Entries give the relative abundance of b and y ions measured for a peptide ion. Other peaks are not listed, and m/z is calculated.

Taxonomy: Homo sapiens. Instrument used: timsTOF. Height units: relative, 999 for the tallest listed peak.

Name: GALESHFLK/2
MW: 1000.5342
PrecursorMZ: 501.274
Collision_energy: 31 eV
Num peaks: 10
242.150 237 b3
407.265 251 y3
544.324 575 y4
595.283 255 b6
631.356 999 y5
742.352 192 b7
760.399 776 y6
855.436 484 b8
873.483 333 y7
944.520 224 y8

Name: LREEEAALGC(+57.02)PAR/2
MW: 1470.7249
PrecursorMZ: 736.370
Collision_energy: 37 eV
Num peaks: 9
399.235 663 b3
560.261 682 y5
657.320 583 b5
728.357 455 b6
744.382 673 y7
799.394 999 b7
815.419 247 y8
944.462 475 y9
1129.531 485 b10

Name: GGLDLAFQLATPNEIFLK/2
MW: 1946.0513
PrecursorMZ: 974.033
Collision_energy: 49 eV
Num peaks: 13
343.161 285 b4
407.265 240 y3
456.245 639 b5
520.349 398 y4
527.282 548 b6
674.351 210 b7
763.435 481 y6
802.409 699 b8
860.488 999 y7
961.535 579 y8
1032.572 270 y9
1145.656 210 y10
1273.715 691 y11

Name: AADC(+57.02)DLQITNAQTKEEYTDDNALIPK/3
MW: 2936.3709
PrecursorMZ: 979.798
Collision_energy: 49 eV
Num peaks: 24
244.166 729 y2
258.108 810 b3
357.250 333 y3
418.139 522 b4
470.334 477 y4
541.371 891 y5
646.250 999 b6
655.414 288 y6
770.441 594 y7
774.309 594 b7
882.936 459 y15++
885.468 90 y8
887.393 450 b8
918.455 882 y16++
975.476 639 y17++
988.440 180 b9
1026.000 837 y18++
1082.542 549 y19++
1102.483 783 b10
1141.990 243 b20++
1146.571 189 y20++
1203.113 396 y21++
1260.627 855 y22++
1340.642 234 y23++

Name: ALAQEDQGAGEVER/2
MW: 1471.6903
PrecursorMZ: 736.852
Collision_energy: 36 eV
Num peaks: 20
304.162 487 y2
384.224 460 b4
403.230 435 y3
513.267 545 b5
532.273 746 y4
589.294 668 y5
628.294 448 b6
660.331 889 y6
717.353 999 y7
756.352 460 b7
813.374 285 b8
845.411 623 y8
884.411 357 b9
960.438 675 y9
1070.475 279 b11
1089.481 415 y10
1169.543 383 b12
1217.539 688 y11
1288.576 363 y12
1298.586 344 b13

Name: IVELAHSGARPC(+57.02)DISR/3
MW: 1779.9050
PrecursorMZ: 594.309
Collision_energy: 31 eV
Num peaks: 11
342.202 597 b3
375.235 248 y3
455.286 355 b4
526.324 372 b5
559.772 473 y10++
628.302 999 y11++
663.382 189 b6
663.820 420 y12++
720.362 420 y13++
784.884 668 y14++
834.418 751 y15++

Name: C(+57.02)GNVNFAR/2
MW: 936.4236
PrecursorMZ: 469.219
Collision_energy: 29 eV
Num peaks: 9
246.156 311 y2
332.102 139 b3
393.224 205 y3
431.171 169 b4
507.267 599 y4
606.336 999 y5
692.282 133 b6
720.379 252 y6
777.400 590 y7

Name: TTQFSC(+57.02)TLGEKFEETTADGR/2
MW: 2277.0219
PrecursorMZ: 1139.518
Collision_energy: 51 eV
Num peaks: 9
478.230 312 b4
565.262 458 b5
620.300 520 y6
725.292 739 b6
749.342 999 y7
878.385 437 y8
996.445 375 b9
1153.548 645 y10
1339.612 208 y12

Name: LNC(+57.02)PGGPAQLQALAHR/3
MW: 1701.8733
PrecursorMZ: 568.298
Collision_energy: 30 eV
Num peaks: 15
383.215 677 y3
388.165 306 b3
468.772 758 y8++
496.299 628 y4
567.336 435 y5
609.839 741 y12++
658.365 967 y13++
695.395 226 y6
696.313 483 b7
738.380 693 y14++
795.402 999 y15++
808.479 644 y7
895.409 612 b9
936.537 322 y8
1104.627 644 y10

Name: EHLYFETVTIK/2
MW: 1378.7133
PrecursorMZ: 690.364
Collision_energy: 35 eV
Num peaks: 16
260.197 219 y2
267.109 434 b2
361.245 264 y3
380.193 728 b3
460.313 490 y4
543.256 209 b4
561.361 999 y5
690.325 248 b5
690.403 369 y6
819.367 245 b6
837.472 506 y7
920.415 75 b7
1000.535 558 y8
1019.483 209 b8
1113.619 650 y9
1120.531 82 b9

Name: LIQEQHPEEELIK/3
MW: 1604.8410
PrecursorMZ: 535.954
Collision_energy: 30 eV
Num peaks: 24
260.197 390 y2
355.234 273 b3
373.281 475 y3
488.248 479 b8++
497.764 470 y8++
502.324 318 y4
552.770 587 b9++
561.793 336 y9++
617.291 336 b10++
626.314 94 y10++
631.366 358 y5
673.833 134 b11++
690.344 999 y11++
730.375 305 b12++
746.886 246 y12++
749.394 40 b6
760.409 255 y6
857.461 677 y7
994.520 430 y8
1104.532 107 b9
1122.579 224 y9
1233.575 197 b10
1251.622 206 y10
1346.659 54 b11

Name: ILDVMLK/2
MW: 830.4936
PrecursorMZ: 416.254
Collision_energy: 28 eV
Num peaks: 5
342.202 514 b3
391.237 438 y3
490.306 495 y4
605.333 989 y5
718.417 999 y6